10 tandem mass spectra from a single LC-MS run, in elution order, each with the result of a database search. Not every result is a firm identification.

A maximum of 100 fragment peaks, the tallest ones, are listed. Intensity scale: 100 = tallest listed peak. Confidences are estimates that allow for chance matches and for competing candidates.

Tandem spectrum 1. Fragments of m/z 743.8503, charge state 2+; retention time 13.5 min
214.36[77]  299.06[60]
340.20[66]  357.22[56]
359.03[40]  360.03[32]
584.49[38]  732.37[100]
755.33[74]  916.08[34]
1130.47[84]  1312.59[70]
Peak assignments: y6 at 755.33, y9 +PYD at 1130.47, b2 +K[Lactyl]R at 357.22, b5 +PYD at 732.37, b10 at 1312.59, b2-NH3 at 340.20
Best candidate: K[Lactyl]RPYDQYSSDR, 40%

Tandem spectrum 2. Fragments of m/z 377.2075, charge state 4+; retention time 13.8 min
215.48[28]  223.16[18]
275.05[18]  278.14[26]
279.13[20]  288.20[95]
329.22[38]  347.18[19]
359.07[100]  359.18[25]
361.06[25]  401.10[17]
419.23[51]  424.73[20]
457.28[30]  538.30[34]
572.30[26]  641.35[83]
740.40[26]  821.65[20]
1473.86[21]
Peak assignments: y2 +LR at 288.20, y5 +THD at 641.35, y6 +V at 740.40, y7²⁺ +P at 419.23, b2 +KK[Lactyl] at 329.22, b3 +Q at 457.28, b4 +D at 572.30, b4-NH3²⁺ at 278.14, b7-NH3²⁺ at 424.73
Best candidate: KK[Lactyl]QDPPVTHDLR, 45%; K[Lactyl]KQDPPVTHDLR, 30%
Too few site-determining ions to place the modification firmly.

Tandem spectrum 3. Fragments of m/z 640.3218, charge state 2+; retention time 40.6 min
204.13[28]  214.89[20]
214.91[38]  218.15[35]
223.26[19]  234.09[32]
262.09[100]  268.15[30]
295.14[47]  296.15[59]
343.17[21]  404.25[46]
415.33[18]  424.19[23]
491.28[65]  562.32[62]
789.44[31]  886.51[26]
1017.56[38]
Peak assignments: y2 +GK at 204.13, y3 +K[Lactyl] at 404.25, y4 +S at 491.28, y5 +A at 562.32, y7 +NL at 789.44, y9 +LD at 1017.56, b2 +TC[Carbamidomethyl] at 262.09, a2 at 234.09
Best candidate: TC[Carbamidomethyl]LDNLASK[Lactyl]GK selected as M+1, 90%
Molecular formula: C52H91N15O20S

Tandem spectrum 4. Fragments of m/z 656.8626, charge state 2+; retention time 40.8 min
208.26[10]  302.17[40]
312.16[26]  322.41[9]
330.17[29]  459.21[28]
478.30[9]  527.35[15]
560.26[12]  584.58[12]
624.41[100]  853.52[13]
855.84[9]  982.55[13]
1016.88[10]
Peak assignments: y5 at 527.35, y6 +P at 624.41, y8 +TQ at 853.52, y9 +E at 982.55, b2 +K[Lactyl]E at 330.17, b3 +E at 459.21, b2-H2O at 312.16, a2 at 302.17, internal PPVAL at 478.30
Best candidate: K[Lactyl]EETQPPVALK selected as M+1, 90%
Molecular formula: C58H98N14O20

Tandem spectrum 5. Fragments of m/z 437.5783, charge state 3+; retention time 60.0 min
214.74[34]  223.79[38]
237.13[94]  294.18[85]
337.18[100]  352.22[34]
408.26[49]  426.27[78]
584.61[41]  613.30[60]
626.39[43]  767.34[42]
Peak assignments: y2 +FK at 294.18, y5 +GFD at 613.30, b3 +K[Lactyl]PK at 426.27, b5 +LS at 626.39, b3-H2O at 408.26
Best candidate: K[Lactyl]PKLSAGFDFK selected as M+1, 25%; KPK[Lactyl]LSAGFDFK selected as M+1, 15%
Too few site-determining ions to place the modification firmly.

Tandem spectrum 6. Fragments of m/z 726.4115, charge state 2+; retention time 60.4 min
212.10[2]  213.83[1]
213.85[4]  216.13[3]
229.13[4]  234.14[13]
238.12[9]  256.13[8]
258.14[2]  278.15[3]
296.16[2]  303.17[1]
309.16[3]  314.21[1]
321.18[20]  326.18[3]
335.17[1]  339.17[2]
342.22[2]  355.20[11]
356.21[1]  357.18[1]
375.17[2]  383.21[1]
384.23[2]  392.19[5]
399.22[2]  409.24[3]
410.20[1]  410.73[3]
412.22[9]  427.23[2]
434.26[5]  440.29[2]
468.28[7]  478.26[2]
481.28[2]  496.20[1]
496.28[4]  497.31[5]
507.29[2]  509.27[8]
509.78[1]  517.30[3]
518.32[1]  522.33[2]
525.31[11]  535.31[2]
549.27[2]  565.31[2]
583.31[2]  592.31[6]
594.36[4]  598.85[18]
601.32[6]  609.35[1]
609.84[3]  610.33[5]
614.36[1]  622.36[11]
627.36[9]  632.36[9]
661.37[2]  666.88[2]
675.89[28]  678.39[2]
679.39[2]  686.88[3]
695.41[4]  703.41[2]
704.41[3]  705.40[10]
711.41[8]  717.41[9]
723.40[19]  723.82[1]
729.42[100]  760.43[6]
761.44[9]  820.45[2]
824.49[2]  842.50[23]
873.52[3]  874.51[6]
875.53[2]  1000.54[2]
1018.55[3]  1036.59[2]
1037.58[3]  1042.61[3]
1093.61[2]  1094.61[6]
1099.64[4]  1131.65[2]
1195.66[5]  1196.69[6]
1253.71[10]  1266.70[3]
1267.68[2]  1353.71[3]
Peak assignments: y2 +SK at 234.14, y3 +S at 321.18, y4 +L at 434.26, y5 +T at 535.31, y6 +P at 632.36, y7 +P at 729.42, y8 +L at 842.50, y9 +K[Lactyl] at 1042.61, y10 +G at 1099.64, y11 +P at 1196.69, y11²⁺ at 598.85, y12 +G at 1253.71, y12²⁺ at 627.36, y13²⁺ +P at 675.89, b3 +TPG at 256.13, b5 +PG at 410.20, b6 +K[Lactyl] at 610.33, b7 +L at 723.40, b8 +P at 820.45, b8²⁺ at 410.73, b10 +PT at 1018.55, b10²⁺ at 509.78, b11 +L at 1131.65, b12²⁺ +S at 609.84, y2-H2O at 216.13, y3-H2O at 303.17, y5-H2O at 517.30, y6-H2O at 614.36, y7-H2O at 711.41, y7-H2O²⁺ at 356.21, y8-H2O at 824.49, y13-H2O²⁺ at 666.88, b3-H2O at 238.12, b4-H2O at 335.17, b5-H2O at 392.19, b6-H2O at 592.31, b7-H2O at 705.40, b10-H2O at 1000.54, a7 at 695.41, p-H2O²⁺ at 717.41, internal GPG at 212.10, internal GK[Lactyl] at 258.14, internal PPT-H2O at 278.15, internal PPT at 296.16, internal PGPG at 309.16, internal K[Lactyl]L at 314.21, internal PGK[Lactyl] at 355.20, internal PTLS at 399.22, internal LPPT at 409.24, internal GPGK[Lactyl] at 412.22, internal PGK[Lactyl]L at 468.28, internal PPTLS at 496.28, internal PGPGK[Lactyl] at 509.27, internal PPTLSS at 583.31, internal PGPGK[Lactyl]L at 622.36
Best candidate: TPGPGK[Lactyl]LPPTLSSK, 75%

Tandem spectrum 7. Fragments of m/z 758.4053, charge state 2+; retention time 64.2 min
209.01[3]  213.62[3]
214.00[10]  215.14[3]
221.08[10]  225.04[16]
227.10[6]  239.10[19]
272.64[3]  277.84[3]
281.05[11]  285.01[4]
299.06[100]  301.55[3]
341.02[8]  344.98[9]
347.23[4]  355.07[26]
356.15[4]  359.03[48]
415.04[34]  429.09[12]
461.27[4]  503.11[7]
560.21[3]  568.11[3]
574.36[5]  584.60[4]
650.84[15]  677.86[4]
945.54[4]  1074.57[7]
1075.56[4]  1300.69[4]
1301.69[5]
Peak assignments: y2 +K[Lactyl]K at 347.23, y3 +N at 461.27, y4 +L at 574.36, y7 +EEI at 945.54, y8 +E at 1074.57, y10²⁺ +PE at 650.84, b2 +LT at 215.14
Best candidate: LTPEEEEILNK[Lactyl]K selected as M+1, 35%

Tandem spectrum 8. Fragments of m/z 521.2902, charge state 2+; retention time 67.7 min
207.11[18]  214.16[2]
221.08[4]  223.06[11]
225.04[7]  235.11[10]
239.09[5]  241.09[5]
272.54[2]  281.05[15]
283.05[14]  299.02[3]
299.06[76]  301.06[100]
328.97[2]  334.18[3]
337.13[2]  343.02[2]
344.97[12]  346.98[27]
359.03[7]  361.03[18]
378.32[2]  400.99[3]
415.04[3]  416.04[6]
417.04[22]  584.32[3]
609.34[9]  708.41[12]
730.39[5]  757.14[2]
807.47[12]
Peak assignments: y4 at 609.34, y5 +V at 708.41, y6 +V at 807.47, b2 +SF at 235.11, b3 +V at 334.18, a2 at 207.11
Best candidate: SFVVSK[Lactyl]FR, 35%

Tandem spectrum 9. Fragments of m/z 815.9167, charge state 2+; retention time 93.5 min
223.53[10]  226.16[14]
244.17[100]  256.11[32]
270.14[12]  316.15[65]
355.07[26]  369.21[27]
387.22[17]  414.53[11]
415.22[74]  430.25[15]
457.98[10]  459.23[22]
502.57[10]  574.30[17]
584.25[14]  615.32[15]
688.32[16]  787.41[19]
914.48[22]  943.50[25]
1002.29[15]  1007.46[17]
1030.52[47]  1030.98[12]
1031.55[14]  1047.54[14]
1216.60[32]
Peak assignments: y2 +PK at 244.17, y3 +W at 430.25, y5 +GQ at 615.32, y8 +SIQ at 943.50, y9 +S at 1030.52, y10 +W at 1216.60, b2 +K[Lactyl]D at 316.15, b3 +V at 415.22, b5 +WS at 688.32, y2-H2O at 226.16, a3 at 387.22
Best candidate: K[Lactyl]DVWSSIQGQWPK, 90%
Molecular formula: C75H111N19O22

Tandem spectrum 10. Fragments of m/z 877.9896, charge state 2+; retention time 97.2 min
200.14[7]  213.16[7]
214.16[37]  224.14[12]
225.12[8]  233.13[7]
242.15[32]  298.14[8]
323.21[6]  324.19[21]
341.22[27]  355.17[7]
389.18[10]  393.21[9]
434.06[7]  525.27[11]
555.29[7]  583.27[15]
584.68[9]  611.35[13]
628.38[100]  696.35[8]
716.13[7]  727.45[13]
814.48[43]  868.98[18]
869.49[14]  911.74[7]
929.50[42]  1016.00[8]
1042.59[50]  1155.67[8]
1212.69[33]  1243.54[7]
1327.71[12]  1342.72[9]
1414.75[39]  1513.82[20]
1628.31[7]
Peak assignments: y5 at 628.38, y6 +V at 727.45, y7 +S at 814.48, y8 +D at 929.50, y9 +L at 1042.59, y10 +L at 1155.67, y11 +G at 1212.69, y12 +D at 1327.71, y13 +S at 1414.75, y14 +V at 1513.82, b2 +QL at 242.15, b3 +V at 341.22, y5-NH3 at 611.35, b2-H2O at 224.14, b2-NH3 at 225.12, b3-H2O at 323.21, b3-NH3 at 324.19, b5-H2O at 525.27, b6-NH3 at 583.27, b7-NH3 at 696.35, a2 at 214.16, p-H2O²⁺ at 868.98, p-NH3²⁺ at 869.49, internal LV at 213.16
Best candidate: QLVSDGLLDSVPGVK[Lactyl]R, 90%
Molecular formula: C76H131N21O26

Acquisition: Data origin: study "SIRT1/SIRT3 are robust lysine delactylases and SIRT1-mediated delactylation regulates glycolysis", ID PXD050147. The sample is from Homo sapiens. Sample details: strain: HepG2; material: cells; health: hepatoblastoma; genotype: SIRT1 knockout; extract: lysine lactylation peptide enrichment (pan anti-Kla). Protease used: trypsin. MS2 spectra: HCD, acquired on Q Exactive HF.